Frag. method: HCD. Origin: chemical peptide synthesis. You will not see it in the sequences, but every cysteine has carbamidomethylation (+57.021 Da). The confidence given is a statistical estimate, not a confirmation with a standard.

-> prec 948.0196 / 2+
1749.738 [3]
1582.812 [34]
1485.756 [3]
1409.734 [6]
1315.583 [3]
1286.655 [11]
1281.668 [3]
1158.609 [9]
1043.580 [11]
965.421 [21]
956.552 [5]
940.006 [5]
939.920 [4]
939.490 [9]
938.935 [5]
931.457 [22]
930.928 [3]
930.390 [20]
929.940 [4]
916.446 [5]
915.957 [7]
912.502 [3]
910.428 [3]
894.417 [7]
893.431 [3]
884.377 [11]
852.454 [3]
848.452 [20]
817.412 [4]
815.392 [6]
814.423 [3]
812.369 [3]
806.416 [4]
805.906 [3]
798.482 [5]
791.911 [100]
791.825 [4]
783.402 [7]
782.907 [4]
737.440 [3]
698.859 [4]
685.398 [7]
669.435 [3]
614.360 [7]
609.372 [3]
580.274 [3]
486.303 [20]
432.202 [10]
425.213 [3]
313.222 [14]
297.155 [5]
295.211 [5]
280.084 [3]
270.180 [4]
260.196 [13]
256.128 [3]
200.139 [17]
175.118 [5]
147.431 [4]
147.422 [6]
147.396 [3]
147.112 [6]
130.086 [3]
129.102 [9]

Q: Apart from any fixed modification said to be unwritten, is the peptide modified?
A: No, none to report.

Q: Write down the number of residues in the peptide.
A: Residues: 18.

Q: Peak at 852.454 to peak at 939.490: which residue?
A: The step is 87.036; serine (S) has residue mass 87.032 and matches it.

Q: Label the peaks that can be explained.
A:
175.118 → y(1)
486.303 → y(4)
614.360 → y(5)
685.398 → y(6)
798.482 → y(7)
956.552 → y(9)
1043.580 → y(10)
1158.609 → y(11)
1286.655 → y(12)
1485.756 → y(14)
1582.812 → y(15)
791.911 → y(15)^2
848.452 → y(16)^2
912.502 → y(17)^2
200.139 → b(2)
313.222 → b(3)
609.372 → b(6)
852.454 → b(8)
939.490 → b(9)
1281.668 → b(13)
1409.734 → b(14)
698.859 → y(13)-H2O^2
782.907 → y(15)-H2O^2
783.402 → y(15)-NH3^2
295.211 → b(3)-H2O
297.155 → internal PAQ
425.213 → internal PAQQ

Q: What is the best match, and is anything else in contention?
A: AKIPAQQDSGTLAQPTLR (prob. 0.99)

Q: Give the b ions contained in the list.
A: b2, b3, b6, b8, b9, b13 and b14.